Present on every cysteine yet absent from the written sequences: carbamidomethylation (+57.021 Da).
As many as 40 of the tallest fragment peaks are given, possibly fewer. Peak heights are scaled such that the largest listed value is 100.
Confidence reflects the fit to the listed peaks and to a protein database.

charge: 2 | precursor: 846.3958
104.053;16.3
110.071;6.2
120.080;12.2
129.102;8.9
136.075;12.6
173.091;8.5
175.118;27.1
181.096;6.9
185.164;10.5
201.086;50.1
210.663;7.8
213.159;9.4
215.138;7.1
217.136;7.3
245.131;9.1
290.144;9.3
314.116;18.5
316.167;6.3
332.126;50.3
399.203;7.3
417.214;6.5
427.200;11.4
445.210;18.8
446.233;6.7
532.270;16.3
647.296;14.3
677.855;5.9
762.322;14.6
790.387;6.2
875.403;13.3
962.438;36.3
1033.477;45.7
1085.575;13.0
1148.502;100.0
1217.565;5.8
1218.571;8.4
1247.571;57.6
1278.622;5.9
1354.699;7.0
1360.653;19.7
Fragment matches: 104.053 immonium M, 173.091 a2, 175.118 y1, 185.164 int LV-CO, 201.086 b2, 213.159 int LV, 217.136 int ML-CO, 245.131 int ML, 290.144 y2, 314.116 b3-H2O, 316.167 int AML, 332.126 b3, 417.214 a4, 427.200 b4-H2O, 445.210 b4, 532.270 y4, 647.296 y5, 762.322 y6, 875.403 y7, 962.438 y8, 1033.477 y9, 1148.502 y10, 1247.571 y11, 1360.653 y12
Putative peptide: EAMLVDASLDDIEDR (0.99)
Mods: none; Calculated monoisotopic mass: 1690.7720 Da; Error: +3.0 ppm; Protein match: Nesprin-1-like (LOC116308019, A0A6P8J3K3); Observed mass: 1690.777 Da

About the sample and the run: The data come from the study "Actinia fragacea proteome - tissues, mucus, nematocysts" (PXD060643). Taxon: Actinia fragacea. Sample details: material: nematocysts; extract: SDT buffer protein extract, trypsin digest. Digested with trypsin. The experiment used Q Exactive HF as its mass spectrometer.